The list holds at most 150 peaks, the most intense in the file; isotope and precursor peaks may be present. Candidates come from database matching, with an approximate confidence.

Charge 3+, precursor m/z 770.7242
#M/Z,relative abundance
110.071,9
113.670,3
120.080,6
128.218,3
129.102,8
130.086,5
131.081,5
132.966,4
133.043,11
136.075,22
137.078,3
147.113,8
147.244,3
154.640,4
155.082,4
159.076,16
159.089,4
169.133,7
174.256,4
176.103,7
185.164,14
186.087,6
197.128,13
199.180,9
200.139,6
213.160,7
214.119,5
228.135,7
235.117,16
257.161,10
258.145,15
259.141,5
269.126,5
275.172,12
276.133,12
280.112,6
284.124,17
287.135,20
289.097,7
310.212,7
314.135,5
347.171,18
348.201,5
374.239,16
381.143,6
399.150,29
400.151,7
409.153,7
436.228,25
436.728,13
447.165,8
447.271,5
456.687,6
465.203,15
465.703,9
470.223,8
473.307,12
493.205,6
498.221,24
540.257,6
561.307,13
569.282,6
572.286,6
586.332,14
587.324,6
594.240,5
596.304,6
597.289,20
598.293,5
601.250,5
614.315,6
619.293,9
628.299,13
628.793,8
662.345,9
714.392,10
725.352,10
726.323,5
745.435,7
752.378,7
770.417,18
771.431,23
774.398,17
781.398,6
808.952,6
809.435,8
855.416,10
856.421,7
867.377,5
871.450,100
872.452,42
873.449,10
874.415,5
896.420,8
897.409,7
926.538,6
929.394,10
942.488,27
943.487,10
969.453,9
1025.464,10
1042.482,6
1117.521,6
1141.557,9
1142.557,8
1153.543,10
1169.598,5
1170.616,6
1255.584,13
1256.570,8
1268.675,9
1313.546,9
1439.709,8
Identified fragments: [(147.113, "y1 +K"), (275.172, "y2 +Q"), (374.239, "y3 +V"), (473.307, "y4 +V"), (774.398, "y7 +GED"), (871.450, "y8 +P"), (436.228, "y8 2+"), (942.488, "y9 +A"), (1268.675, "y12 +VNI"), (159.076, "b2 +TG"), (287.135, "b3 +Q"), (447.165, "b4 +C[Carbamidomethyl]"), (594.240, "b5 +F"), (929.394, "b8 +TPH"), (465.203, "b8 2+"), (1042.482, "b9 +I"), (1141.557, "b10 +V"), (1255.584, "b11 +N"), (628.299, "b11 2+"), (1439.709, "b13 +IA"), (129.102, "y1-H2O"), (130.086, "y1-NH3"), (257.161, "y2-H2O"), (258.145, "y2-NH3"), (269.126, "b3-H2O"), (456.687, "b8-NH3 2+"), (619.293, "b11-H2O 2+"), (131.081, "a2"), (259.141, "a3"), (155.082, "internal-PG"), (185.164, "internal-IV-CO"), (186.087, "internal-GQ"), (200.139, "internal-NI-CO"), (213.160, "internal-IV"), (214.119, "internal-VN"), (228.135, "internal-NI"), (235.117, "internal-PH"), (284.124, "internal-PGE"), (289.097, "internal-QC[Carbamidomethyl]"), (348.201, "internal-PHI"), (399.150, "internal-PGED"), (409.153, "internal-C[Carbamidomethyl]FT"), (447.271, "internal-PHIV"), (498.221, "internal-PGEDV"), (597.289, "internal-PGEDVV"), (110.071, "imm(H)"), (120.080, "imm(F)"), (133.043, "imm(C(cam))"), (400.151, "internal-PGED M+1"), (436.728, "y8 2+ M+1"), (465.703, "b8 2+ M+1"), (598.293, "internal-PGEDVV M+1"), (872.452, "y8 M+1"), (873.449, "y8 M+2"), (943.487, "y9 M+1"), (1142.557, "b10 M+1")]
Proposed peptides: {"TGQC[Carbamidomethyl]FTPHIVNIAPGEDVVQK": 0.99}
Mods: carbamidomethylation on C4; Elemental formula: C101H160N28O32S; Theoretical neutral mass: 2309.1474 Da; Error: +1.5 ppm; Share of listed intensity explained: 61%; Bond coverage: 15 of 20; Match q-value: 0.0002; Neutral mass: 2309.151 Da; Order not shown by the fragments: T1-G2, T6-H8, G15-D17

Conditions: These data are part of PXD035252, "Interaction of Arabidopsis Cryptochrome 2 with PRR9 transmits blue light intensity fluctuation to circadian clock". Biological source: Arabidopsis thaliana. Proteins were proteolysed with trypsin. The mass spectrometer used was Orbitrap Fusion Lumos, with HCD as the fragmentation method.